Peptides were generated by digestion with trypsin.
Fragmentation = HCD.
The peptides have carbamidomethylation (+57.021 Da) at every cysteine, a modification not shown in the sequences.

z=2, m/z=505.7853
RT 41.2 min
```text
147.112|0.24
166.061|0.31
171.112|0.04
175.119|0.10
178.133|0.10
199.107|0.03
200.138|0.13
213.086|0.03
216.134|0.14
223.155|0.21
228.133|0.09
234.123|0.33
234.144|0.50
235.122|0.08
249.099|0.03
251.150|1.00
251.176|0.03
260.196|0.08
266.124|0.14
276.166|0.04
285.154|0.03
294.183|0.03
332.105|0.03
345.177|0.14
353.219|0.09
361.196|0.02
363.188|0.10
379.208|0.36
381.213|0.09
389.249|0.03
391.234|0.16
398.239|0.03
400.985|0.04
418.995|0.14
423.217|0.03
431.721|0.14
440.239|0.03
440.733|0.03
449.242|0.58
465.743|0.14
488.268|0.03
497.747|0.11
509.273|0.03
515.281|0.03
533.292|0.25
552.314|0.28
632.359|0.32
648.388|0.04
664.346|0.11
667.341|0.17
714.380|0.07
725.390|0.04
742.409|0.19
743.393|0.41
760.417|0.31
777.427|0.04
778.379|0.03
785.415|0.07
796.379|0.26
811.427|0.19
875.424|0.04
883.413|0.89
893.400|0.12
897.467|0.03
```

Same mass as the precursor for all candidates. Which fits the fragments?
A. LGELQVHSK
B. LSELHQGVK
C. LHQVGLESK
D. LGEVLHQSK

The peptide is LHQVGLESK (C).

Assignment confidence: 0.99
Matched peaks:
b2+ 251.150
y8++ 449.242
y2+ 234.144
y7-NH3+ 743.393
b3+ 379.208
y6+ 632.359
y7+ 760.417
y5+ 533.292
y1+ 147.112
a2+ 223.155
y7-H2O+ 742.409
y2-H2O+ 216.134
y3-H2O+ 345.177
int. HQ 266.124
int. QV-CO 200.138
y3+ 363.188
int. QV 228.133
b7+ 777.427
b6+ 648.388
int. GL 171.112
y5-H2O+ 515.281
int. QVGL 398.239
y8-NH3++ 440.733
int. QVG 285.154
y8-H2O++ 440.239
b3-H2O+ 361.196
Likely interfering peptide: KSEDYLTR (2+, m/z 506.26): y1+ 175.119, y2+ 276.166, y3+ 389.249, y4+ 552.314, y5+ 667.341, y6+ 796.379, y7+ 883.413